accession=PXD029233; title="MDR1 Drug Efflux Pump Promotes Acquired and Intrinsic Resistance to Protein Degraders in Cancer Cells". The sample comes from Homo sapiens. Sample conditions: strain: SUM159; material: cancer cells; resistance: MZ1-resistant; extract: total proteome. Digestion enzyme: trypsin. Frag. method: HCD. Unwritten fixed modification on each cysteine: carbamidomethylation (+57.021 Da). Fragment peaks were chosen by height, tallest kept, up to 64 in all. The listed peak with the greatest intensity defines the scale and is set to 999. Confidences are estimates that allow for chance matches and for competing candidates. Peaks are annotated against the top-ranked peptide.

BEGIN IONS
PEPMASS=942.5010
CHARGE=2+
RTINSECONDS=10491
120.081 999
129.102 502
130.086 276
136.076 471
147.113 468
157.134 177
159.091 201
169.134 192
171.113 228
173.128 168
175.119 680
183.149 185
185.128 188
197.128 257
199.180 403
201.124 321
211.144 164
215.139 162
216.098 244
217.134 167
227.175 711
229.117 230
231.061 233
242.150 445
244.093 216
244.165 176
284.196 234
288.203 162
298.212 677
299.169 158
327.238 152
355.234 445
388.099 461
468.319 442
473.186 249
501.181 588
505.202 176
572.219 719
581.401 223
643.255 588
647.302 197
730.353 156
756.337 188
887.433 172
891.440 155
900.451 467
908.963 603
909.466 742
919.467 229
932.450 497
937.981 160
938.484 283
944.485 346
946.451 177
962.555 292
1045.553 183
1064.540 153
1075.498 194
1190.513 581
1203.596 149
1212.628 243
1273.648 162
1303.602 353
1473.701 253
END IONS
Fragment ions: y1+ at 147.113, y6+ at 647.302, y9+ at 946.451, y10+ at 1075.498, y11+ at 1190.513, y12+ at 1303.602, y14+ at 1473.701, b2+ at 227.175, b3+ at 298.212, b5+ at 468.319, b6+ at 581.401, y1-H2O+ at 129.102, y1-NH3+ at 130.086, a2+ at 199.180, internal-AIG at 242.150, internal-GDA at 244.093, internal-IGL at 284.196, internal-LAIG at 355.234
Peptide call: ILAIGLIN(+0.98)EALDEGDAQK
Est. probability: 99%
Other candidates: none in contention
PTMs: deamidation on N8
Elemental formula: C82H138N20O30
Calculated mass: 1882.9888 Da
Precursor error: -0.7 ppm
Cleavages seen: 10 of 17
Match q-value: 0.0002
Residues whose order the peaks leave open: A10-D12, E13-Q17